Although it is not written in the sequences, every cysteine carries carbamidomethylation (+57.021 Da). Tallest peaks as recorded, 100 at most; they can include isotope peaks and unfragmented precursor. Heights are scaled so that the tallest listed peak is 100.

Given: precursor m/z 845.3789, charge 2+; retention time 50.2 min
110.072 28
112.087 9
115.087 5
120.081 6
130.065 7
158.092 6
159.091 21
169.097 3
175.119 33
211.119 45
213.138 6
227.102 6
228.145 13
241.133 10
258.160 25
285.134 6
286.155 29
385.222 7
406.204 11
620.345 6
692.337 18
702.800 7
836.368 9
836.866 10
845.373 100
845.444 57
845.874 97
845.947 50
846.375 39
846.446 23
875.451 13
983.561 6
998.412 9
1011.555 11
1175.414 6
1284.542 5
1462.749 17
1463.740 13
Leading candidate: WVVIGDENYGEGSSR, carrying a sodium ion in place of a proton (+21.982 Da) at an undetermined site
Confidence: weak, 40%
Annotation:
112.087 → imm R-NH3
158.092 → y1-NH3
159.091 → imm W
175.119 → y1
258.160 → a2
286.155 → b2
385.222 → b3
406.204 → y4
692.337 → b6
702.800 → y13(2+)
836.368 → prec-H2O(2+)
836.866 → prec-NH3(2+)
845.373 → prec(2+)
845.874 → prec(2+) M+1
846.375 → prec(2+) M+2
998.412 → y9
1175.414 → y11-NH3
1284.542 → b11

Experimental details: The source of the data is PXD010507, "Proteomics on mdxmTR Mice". Material from Mus musculus was analysed. Experimental condition: strain: mdxmTR; material: skeletal muscle. The protease here was trypsin. For these measurements the instrument was Q Exactive.